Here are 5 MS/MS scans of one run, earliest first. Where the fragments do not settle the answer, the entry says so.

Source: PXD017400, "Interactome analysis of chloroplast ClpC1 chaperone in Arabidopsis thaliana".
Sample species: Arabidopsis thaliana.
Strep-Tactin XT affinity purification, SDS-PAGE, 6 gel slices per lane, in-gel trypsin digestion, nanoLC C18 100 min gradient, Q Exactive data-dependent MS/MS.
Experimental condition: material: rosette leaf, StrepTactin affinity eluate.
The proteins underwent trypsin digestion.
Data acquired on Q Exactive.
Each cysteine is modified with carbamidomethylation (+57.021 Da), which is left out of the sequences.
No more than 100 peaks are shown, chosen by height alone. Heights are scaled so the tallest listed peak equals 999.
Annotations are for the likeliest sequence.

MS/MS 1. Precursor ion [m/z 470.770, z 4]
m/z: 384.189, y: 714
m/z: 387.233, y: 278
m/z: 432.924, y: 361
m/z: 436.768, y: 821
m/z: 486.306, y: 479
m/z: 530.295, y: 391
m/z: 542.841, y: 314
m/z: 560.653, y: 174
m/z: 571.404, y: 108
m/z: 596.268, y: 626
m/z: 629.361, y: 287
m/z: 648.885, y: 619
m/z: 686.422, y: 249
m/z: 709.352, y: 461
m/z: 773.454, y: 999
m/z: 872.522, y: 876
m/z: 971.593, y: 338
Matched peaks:
b7: 773.454
b8: 872.522
b8++: 436.768
b9++: 486.306
b9: 971.593
b7++: 387.233
y15+++: 560.653
Ranking:
- SIIFPSKVVTLANSFEK (0.80)

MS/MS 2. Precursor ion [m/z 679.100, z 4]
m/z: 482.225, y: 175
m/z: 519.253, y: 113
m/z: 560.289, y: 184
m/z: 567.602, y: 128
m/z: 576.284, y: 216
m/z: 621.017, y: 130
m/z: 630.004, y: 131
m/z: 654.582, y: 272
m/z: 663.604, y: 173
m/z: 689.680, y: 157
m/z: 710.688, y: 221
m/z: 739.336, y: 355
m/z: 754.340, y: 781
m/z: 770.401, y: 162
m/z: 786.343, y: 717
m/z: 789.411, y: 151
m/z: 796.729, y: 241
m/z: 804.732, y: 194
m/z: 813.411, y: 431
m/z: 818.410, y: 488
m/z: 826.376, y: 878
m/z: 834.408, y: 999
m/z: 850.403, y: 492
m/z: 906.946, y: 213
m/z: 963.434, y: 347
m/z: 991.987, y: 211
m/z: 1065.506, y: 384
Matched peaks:
y22+++: 834.408
y7: 826.376
y14++: 786.343
y15++: 850.403
y19++: 1065.506
y6: 739.336
y8: 963.434
y19+++: 710.688
y5: 576.284
y16++: 906.946
y18++: 991.987
y8++: 482.225
b17+++: 630.004
Ranking:
- VLDQKFGIIKGTM(ox)TTTHSYTGDQR (0.90)

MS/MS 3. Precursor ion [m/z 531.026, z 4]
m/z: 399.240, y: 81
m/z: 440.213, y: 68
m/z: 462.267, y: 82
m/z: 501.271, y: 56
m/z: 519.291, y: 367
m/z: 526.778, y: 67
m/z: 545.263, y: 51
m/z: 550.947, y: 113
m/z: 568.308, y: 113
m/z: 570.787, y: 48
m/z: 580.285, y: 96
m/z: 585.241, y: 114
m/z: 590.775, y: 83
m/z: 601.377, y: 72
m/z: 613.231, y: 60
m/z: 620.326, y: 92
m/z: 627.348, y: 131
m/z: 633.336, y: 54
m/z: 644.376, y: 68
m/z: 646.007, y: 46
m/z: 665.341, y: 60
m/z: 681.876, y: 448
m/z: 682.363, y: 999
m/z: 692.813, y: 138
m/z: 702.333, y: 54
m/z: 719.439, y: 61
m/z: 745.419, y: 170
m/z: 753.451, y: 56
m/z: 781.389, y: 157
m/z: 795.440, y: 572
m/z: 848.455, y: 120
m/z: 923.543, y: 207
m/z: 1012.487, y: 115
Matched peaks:
y6: 682.363
y7: 795.440
y12++: 681.876
y5: 519.291
y8: 923.543
internal-PENVK: 568.308
b11-H2O++: 590.775
y4: 462.267
internal-PENV: 440.213
precursor-NH3++++: 526.778
b6-H2O: 613.231
y6-NH3: 665.341
y5-H2O: 501.271
y11++: 633.336
y17+++: 646.007
Ranking:
- QGSDGWKPENVKIYGSSIR (0.90)

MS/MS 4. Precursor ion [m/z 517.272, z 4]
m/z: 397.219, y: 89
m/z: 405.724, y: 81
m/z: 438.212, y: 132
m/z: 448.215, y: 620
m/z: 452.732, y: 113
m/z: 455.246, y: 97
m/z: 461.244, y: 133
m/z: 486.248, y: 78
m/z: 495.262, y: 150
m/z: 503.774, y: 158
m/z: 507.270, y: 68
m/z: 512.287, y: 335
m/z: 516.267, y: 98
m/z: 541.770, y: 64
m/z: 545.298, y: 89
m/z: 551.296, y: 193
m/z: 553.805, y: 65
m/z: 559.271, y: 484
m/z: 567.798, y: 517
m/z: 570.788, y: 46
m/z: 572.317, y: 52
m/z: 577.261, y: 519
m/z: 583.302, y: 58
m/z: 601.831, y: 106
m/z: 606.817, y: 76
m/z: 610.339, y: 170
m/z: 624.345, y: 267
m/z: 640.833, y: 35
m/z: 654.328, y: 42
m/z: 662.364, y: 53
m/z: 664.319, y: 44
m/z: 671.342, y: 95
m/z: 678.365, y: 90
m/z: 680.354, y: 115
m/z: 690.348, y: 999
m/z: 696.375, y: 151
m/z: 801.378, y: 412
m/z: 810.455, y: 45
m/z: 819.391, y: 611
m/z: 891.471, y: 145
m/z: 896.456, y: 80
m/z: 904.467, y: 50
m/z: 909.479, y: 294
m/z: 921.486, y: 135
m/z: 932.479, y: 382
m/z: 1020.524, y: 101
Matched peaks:
y5: 690.348
y3: 448.215
y6: 819.391
y4: 577.261
b10++: 567.798
y6-H2O: 801.378
y7: 932.479
b8: 909.479
b11++: 624.345
b5: 551.296
b9++: 503.774
b9-NH3++: 495.262
b8-H2O: 891.471
b4: 438.212
b12-NH3++: 680.354
b8++: 455.246
b6-NH3: 662.364
y9-NH3++: 570.788
Ranking:
- NVSHLKTEPQLELEWDK (0.99)

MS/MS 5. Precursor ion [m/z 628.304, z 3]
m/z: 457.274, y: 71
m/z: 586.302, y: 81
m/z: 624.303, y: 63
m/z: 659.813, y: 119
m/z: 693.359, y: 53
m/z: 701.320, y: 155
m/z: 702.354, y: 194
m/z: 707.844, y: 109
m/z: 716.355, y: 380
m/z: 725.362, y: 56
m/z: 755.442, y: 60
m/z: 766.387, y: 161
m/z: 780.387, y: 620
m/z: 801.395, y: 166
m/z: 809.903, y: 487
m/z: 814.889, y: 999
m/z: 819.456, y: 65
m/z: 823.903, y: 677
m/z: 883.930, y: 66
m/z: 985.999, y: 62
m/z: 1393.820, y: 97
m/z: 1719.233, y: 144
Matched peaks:
b15-H2O++: 814.889
b15++: 823.903
b14++: 780.387
b13++: 716.355
b7: 701.320
b12++: 659.813
b13-NH3++: 707.844
b6: 586.302
b11++: 624.303
Ranking:
- RAASAEDNFERALQSFA (0.90)
Protein's organism: Arabidopsis thaliana